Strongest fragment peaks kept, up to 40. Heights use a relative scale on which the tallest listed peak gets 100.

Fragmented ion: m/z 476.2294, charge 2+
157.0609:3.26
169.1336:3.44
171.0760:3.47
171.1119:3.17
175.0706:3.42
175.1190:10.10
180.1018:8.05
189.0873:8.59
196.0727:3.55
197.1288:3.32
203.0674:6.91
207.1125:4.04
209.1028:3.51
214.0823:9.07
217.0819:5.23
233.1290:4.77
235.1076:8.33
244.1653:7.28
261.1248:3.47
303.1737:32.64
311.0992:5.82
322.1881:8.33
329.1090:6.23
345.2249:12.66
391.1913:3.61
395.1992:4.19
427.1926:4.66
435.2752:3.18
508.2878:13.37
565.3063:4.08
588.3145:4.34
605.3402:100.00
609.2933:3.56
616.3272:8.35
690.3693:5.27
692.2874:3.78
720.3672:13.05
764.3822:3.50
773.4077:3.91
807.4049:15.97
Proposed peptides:
1. GSSDPYGLR (prob. 0.99)
Mods: none
Chemical formula: C40H62N12O15
Theoretical neutral mass: 950.4458 Da
Precursor error: -1.6 ppm
Share of listed intensity explained: 68%
Cleavages seen: 6 of 8
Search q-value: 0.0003
Protein: Glycine--tRNA ligase beta subunit (glyS, O67898)
Position in protein: 464-472
Precursor neutral mass: 950.444 Da
Peak identities: 157.0609 = int SS-H2O; 171.1119 = int GL; 175.0706 = int SS; 175.1190 = y1; 203.0674 = int SD; 214.0823 = b3-H2O; 233.1290 = int PY-CO; 261.1248 = int PY; 303.1737 = y5^2; 329.1090 = b4-H2O; 345.2249 = y3; 395.1992 = y7-H2O^2; 508.2878 = y4; 588.3145 = y5-NH3; 605.3402 = y5; 720.3672 = y6; 807.4049 = y7

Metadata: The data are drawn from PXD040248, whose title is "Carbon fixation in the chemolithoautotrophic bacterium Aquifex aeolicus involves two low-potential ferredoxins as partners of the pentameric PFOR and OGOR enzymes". This sample is of Aquifex aeolicus origin. Experimental condition: strain: VF5; material: cells; medium: SME mineral medium with thiosulfate under H2/CO2; time: late exponential phase; extract: total protein extract (5% SDS), S-Trap digestion. The protease here was trypsin. MS2 spectra: HCD, acquired on Q Exactive.